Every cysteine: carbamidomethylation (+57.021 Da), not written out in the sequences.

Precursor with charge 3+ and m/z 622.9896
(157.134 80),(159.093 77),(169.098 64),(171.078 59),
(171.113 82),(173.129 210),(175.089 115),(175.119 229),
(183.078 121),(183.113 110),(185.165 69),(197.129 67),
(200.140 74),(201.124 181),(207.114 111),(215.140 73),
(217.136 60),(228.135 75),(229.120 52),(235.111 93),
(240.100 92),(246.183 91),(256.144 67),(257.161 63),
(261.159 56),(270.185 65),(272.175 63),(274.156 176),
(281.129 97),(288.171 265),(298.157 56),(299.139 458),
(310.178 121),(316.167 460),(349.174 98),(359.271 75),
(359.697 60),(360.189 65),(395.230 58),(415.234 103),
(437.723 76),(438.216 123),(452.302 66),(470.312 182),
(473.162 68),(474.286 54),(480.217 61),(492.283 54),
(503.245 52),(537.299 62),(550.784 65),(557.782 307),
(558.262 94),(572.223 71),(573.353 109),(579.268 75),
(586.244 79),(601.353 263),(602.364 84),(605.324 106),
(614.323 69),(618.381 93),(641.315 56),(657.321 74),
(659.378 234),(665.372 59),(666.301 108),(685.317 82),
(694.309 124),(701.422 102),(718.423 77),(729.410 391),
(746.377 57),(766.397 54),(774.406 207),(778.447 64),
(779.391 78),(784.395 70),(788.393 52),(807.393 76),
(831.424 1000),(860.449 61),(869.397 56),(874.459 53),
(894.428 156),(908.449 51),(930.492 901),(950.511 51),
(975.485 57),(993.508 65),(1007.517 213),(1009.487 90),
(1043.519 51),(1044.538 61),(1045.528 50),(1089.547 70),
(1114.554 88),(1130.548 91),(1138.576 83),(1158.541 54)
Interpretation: RIISMQMGGDLQQVYK
Assignment confidence: fairly confident
Modified residues: none
Formula: C80H135N23O24S2
Monoisotopic mass: 1865.9492 Da
Explained intensity: 16%
Bonds covered: 9 of 15
Neutral mass: 1865.947 Da
Cleavage: one end was not made by the enzyme
Residues the ladder does not order: R1-S4, G9-D10, Q13-V14, Y15-K16
Peak labels: 310.178 = y2, 452.302 = b4-H2O, 470.312 = b4, 537.299 = y4, 573.353 = a5, 601.353 = b5, 657.321 = b12-NH3 2+, 665.372 = y5, 729.410 = b6, 778.447 = y6, 779.391 = b14 2+, 860.449 = b7, 950.511 = y8, 1007.517 = y9, 1138.576 = y10

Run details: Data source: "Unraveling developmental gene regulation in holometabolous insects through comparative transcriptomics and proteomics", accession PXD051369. Organism of origin: Bombyx mori. Sample conditions: material: whole animal; time: pupa, day 3 post-pupation; stage: pupa. The enzyme used for digestion was trypsin. Spectra from Orbitrap Exploris 480, fragmentation method HCD.